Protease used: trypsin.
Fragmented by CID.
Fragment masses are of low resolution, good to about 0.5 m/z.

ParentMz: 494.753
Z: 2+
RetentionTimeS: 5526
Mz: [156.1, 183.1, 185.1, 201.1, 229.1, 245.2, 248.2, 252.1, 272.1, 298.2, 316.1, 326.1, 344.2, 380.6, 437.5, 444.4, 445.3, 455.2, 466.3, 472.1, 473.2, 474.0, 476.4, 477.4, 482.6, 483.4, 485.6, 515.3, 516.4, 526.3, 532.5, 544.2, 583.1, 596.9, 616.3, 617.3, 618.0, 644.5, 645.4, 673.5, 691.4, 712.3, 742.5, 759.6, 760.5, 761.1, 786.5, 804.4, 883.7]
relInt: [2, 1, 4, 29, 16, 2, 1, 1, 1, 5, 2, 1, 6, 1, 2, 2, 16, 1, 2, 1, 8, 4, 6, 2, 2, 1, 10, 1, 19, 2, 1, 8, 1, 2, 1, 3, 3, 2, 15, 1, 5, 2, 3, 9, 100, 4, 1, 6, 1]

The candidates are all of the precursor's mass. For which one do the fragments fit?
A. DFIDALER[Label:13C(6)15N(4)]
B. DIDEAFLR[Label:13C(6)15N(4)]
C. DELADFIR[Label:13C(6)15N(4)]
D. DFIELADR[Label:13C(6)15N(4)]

B

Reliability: very strong
Peak labels:
| m/z | ion |
|---|---|
| 760.5 | y6 |
| 201.1 | a2 |
| 516.4 | y4 |
| 445.3 | y3 |
| 229.1 | b2 |
| 645.4 | y5 |
| 485.6 | p-18^2 |
| 544.2 | b5 |
| 473.2 | b4 |
| 344.2 | b3 |
| 804.4 | b7 |
| 298.2 | y2 |
| 691.4 | b6 |
| 185.1 | y1 |
| 742.5 | y6-18 |
| 316.1 | a3 |
| 437.5 | y7^2 |